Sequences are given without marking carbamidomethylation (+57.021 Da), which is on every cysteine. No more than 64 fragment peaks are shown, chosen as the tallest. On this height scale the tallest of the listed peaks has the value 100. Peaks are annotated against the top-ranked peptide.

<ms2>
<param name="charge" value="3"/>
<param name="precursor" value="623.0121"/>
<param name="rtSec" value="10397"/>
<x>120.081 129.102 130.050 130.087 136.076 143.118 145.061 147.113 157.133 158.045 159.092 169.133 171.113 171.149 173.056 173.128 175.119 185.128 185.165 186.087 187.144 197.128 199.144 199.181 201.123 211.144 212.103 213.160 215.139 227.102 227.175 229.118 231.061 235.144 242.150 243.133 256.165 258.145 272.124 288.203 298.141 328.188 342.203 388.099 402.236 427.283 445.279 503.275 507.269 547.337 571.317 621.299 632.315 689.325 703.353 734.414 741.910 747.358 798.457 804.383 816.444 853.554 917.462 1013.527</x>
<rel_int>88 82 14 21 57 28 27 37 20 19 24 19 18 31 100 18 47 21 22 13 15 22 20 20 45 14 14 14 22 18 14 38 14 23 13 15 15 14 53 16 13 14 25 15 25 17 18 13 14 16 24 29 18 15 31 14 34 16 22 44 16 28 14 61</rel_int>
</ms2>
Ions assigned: y1 147.113, y4 445.279, y9 1013.527, y9++ 507.269, y10++ 571.317, y13++ 741.910, y14++ 798.457, b1 173.056, b2 272.124, y1-H2O 129.102, y1-NH3 130.087, y2-NH3 258.145, y6-H2O++ 328.188, b12-NH3++ 703.353, a1 145.061, int. IDL 342.203
Peptide candidates: {"(+43.01)-EVIDLLKPDQVEGIQK": "40%", "other": "60%"}
Precursor neutral mass: 1866.014 Da

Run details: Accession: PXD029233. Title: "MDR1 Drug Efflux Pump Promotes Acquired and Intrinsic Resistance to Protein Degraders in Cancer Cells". Species of origin: Homo sapiens. Sample conditions: strain: SUM159; material: cancer cells; resistance: MZ1-resistant; extract: total proteome. Digestion protease: trypsin. Fragmentation technique: HCD.